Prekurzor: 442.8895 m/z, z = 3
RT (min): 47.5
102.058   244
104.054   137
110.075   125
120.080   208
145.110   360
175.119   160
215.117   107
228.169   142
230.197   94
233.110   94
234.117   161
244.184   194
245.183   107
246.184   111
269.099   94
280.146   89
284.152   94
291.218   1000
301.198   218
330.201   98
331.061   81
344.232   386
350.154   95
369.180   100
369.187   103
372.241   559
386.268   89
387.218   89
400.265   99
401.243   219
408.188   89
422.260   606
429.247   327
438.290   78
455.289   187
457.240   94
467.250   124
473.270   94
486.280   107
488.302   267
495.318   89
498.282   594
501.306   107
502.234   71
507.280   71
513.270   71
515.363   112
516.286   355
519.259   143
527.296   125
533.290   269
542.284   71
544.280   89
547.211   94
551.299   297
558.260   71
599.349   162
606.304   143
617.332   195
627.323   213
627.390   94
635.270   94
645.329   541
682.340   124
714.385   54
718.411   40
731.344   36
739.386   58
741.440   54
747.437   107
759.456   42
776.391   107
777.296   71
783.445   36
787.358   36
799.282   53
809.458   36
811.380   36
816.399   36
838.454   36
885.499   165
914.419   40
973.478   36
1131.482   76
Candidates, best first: {"(+144.10)-VGAGSEMEMK(+144.10)": "99%"}
Modified residues: an iTRAQ 4-plex tag on the N-terminus and an iTRAQ 4-plex tag on K10 | Matched intensity: 41% | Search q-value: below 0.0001 | Source protein: Chaperonin GroEL (groEL, B5EN19) | Residues: 381-390 | Organism: Acidithiobacillus ferrooxidans | Observed mass: 1325.647 Da | Stretches of unproven order: V1-G2, G4-S5
Peak assignments: 104.054 -> imm(M); 145.110 -> intact tag; 291.218 -> y1; 301.198 -> b2; 372.241 -> b3; 422.260 -> y2; 498.282 -> b5-H2O; 516.286 -> b5; 533.290 -> y3-H2O; 551.299 -> y3; 627.323 -> b6-H2O; 645.329 -> b6; 682.340 -> y4; 811.380 -> y5

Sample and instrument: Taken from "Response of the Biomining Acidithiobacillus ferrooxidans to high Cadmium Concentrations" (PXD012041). Sample from Acidithiobacillus ferrooxidans ATCC 53993. For digestion, trypsin was used. The instrument was TripleTOF 5600.